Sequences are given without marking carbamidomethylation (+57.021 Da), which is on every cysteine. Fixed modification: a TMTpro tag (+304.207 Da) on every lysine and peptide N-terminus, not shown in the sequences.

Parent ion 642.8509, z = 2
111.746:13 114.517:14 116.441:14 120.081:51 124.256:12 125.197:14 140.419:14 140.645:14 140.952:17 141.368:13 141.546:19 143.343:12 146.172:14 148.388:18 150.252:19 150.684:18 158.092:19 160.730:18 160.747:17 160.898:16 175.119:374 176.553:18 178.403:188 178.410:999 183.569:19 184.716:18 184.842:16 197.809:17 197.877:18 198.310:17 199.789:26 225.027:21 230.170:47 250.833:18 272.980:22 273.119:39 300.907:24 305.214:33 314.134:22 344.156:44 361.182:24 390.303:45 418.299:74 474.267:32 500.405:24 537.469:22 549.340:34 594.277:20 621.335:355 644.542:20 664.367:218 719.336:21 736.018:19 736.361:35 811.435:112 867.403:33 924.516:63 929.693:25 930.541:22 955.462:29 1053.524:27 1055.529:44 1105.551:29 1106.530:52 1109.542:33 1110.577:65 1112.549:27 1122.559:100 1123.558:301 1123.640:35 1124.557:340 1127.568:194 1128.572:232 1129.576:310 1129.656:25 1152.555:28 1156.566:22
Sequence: LMDFLADR - 0.99
Mods: only the fixed ones | Precursor error: +0.3 ppm | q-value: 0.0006 | From protein: Complement component 1 Q subcomponent-binding protein, mitochondrial (C1QBP, Q07021) | Residues: 239-246 | Measured neutral mass: 1283.687 Da | Specificity: one end was not made by the enzyme
Peak labels: 120.081: imm(F) | 158.092: y1-NH3 | 175.119: y1 | 273.119: y2-NH3 | 305.214: intact tag | 344.156: y3-NH3 | 361.182: y3 | 390.303: a1 | 418.299: b1 | 474.267: y4 | 549.340: b2 | 621.335: y5 | 664.367: b3 | 719.336: y6-NH3 | 736.361: y6 | 811.435: b4 | 867.403: y7 | 924.516: b5 | 1110.577: b7

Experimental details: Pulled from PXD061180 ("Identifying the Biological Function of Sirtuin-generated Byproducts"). Sample source (organism): Homo sapiens. Recorded for this sample: strain: HCT116; material: cell lysate; extract: soluble fraction after 48-58 °C heat gradient; multiplexed treatments: water control, O-acetyl-ADP-ribose, ADP-ribose, nicotinamide, NAD, AMP (1 mM each). Proteins were proteolysed with trypsin. The instrument in this experiment was Orbitrap Fusion Lumos; ions were fragmented by HCD.